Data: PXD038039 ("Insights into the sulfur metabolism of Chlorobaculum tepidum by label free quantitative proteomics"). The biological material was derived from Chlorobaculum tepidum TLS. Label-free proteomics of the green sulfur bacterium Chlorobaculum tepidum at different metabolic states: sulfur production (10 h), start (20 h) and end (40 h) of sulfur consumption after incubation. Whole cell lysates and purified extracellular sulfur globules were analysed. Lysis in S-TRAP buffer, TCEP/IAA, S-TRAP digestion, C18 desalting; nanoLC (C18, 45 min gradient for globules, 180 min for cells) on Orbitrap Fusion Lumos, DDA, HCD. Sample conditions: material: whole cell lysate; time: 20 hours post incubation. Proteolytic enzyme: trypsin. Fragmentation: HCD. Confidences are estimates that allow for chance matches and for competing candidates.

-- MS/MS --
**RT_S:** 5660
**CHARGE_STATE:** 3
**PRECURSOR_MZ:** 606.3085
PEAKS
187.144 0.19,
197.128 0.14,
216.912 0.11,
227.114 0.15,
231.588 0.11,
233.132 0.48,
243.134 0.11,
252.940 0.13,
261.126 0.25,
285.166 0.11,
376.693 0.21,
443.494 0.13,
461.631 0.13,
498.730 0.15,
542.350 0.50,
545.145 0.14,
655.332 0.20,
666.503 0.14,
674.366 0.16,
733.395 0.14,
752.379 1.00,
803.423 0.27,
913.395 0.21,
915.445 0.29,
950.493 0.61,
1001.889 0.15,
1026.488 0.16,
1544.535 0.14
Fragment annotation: 376.693 y7++, 655.332 y6, 752.379 y7, 915.445 y8
Proposed sequence: QLSFAQQVYPGANHTR 60%